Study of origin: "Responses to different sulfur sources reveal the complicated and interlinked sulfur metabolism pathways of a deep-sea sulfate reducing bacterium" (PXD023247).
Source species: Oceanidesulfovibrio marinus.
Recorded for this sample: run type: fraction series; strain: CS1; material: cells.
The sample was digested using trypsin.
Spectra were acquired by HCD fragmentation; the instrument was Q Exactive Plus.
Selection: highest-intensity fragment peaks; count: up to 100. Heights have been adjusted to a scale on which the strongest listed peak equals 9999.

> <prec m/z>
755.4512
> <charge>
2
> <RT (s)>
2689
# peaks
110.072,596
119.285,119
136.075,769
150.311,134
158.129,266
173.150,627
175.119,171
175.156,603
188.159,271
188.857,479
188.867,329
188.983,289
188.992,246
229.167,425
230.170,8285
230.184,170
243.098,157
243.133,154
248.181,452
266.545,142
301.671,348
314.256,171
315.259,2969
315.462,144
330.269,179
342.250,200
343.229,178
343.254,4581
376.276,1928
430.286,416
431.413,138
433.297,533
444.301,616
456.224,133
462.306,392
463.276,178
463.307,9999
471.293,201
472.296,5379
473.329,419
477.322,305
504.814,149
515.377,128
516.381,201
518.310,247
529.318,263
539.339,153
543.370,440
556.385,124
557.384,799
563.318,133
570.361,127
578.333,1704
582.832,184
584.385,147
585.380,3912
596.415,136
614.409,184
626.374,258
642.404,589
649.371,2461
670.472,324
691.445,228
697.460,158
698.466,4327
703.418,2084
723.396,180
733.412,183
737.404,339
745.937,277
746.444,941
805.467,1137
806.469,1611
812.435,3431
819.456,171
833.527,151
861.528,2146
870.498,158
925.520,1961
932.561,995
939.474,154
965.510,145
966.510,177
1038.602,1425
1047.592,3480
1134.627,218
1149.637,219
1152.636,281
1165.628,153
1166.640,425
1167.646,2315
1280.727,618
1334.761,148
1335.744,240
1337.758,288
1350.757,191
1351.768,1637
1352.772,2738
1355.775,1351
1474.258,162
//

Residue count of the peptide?
Peptide length = 9 residues.

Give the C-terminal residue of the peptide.
Residue: lysine (K).

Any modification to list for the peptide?
Yes, specifically a TMT 6/10/11-plex tag on the N-terminus and a TMT 6/10/11-plex tag on K9.

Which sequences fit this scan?
- (tmt)-IELLYADSK(tmt) | 99%

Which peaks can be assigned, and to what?
m/z 463.307: y2+
m/z 230.170: whole tag
m/z 472.296: b2+
m/z 343.254: b1+
m/z 698.466: b4+
m/z 585.380: b3+
m/z 1047.592: b7+
m/z 812.435: y5+
m/z 315.259: a1+
m/z 649.371: y4+
m/z 1167.646: y8+
m/z 861.528: b5+
m/z 925.520: y6+
m/z 376.276: y1+
m/z 578.333: y3+
m/z 1038.602: y7+
m/z 932.561: b6+
m/z 746.444: precursor-H2O++
m/z 557.384: a3+
m/z 136.075: imm(Y)
m/z 444.301: a2+
m/z 670.472: a4+
m/z 1149.637: y8-H2O+
m/z 1134.627: b8+
m/z 243.133: int(EL)
m/z 833.527: a5+